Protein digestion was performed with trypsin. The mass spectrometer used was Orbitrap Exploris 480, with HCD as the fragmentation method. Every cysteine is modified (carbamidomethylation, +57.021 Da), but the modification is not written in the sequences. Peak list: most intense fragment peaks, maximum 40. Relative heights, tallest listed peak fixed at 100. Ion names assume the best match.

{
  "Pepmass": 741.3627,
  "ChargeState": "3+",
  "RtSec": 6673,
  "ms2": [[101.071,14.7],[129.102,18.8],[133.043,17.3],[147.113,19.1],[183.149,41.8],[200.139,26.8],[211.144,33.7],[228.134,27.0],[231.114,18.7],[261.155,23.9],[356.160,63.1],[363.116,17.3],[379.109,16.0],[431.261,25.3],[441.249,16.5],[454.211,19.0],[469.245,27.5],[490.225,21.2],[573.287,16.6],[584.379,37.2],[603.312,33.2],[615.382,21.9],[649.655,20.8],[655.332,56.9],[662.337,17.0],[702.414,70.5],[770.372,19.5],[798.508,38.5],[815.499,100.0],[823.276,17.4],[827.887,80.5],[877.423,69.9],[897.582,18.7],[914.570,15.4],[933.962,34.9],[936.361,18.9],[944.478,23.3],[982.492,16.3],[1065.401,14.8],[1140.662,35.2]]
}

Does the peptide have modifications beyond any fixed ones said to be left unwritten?
Yes; cyclisation to pyroglutamate on the N-terminus.

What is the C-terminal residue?
K = lysine.

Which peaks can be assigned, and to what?
101.07 = immonium Q; 129.10 = y1-H2O; 147.11 = y1; 231.11 = a2; 261.16 = y2; 356.16 = b3; 441.25 = a4; 469.25 = b4; 490.23 = y4; 603.31 = y5; 655.33 = y17 3+; 662.34 = y11 2+; 770.37 = b7; 827.89 = y14 2+; 877.42 = y15 2+; 933.96 = y16 2+; 944.48 = y8; 982.49 = y17 2+

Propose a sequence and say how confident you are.
- [Gln->pyro-Glu]-QFPLVDSEHEINNLLNDNK (firm, 99%)
Looks chimeric with: M[Oxidation]ACPDMTLEQNVLSALGQVK, charge 3, m/z 741.03; its peaks: 379.11 = b3; 431.26 = y4; 615.38 = y6; 702.41 = y7; 815.50 = y8; 823.28 = b7; 914.57 = y9; 936.36 = b8; 1065.40 = b9